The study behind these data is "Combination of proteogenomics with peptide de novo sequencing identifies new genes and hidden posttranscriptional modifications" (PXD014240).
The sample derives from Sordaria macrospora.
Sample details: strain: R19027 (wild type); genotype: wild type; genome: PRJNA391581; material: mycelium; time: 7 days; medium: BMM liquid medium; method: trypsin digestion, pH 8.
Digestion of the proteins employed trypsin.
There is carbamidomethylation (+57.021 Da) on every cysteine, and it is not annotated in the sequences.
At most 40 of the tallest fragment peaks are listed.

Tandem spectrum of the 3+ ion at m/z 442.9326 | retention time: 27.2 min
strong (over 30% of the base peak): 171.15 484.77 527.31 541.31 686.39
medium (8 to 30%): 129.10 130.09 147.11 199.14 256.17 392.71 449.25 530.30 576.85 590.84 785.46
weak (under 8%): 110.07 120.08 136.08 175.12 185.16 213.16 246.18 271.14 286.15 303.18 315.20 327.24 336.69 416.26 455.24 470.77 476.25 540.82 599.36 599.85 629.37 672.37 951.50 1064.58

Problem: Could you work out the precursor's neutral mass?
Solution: The value is 1325.776 Da, the product of (m/z − 1.00728) and 3.

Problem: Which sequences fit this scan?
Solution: RENRLDIALVK, probability 0.99

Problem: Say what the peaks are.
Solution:
- 129.10: y(1)-18
- 130.09: y(1)-17
- 147.11: y(1)
- 246.18: y(2)
- 286.15: b(2)
- 392.71: b(6)^2+
- 449.25: b(7)^2+
- 476.25: b(8)-17^2+
- 484.77: b(8)^2+
- 541.31: b(9)^2+
- 590.84: b(10)^2+
- 951.50: b(8)-17
- 1064.58: b(9)-17

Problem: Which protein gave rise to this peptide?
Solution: ATP phosphoribosyltransferase (SMACR_02770, A0A8S8ZZE3), residues 38 to 48.

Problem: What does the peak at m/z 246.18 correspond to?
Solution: m/z 246.18 is labelled y(2), which refers to the last 2 residues (VK), charge 1+.

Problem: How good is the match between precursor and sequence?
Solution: The calculated m/z comes out at 442.9333, for an error of -1.5 ppm.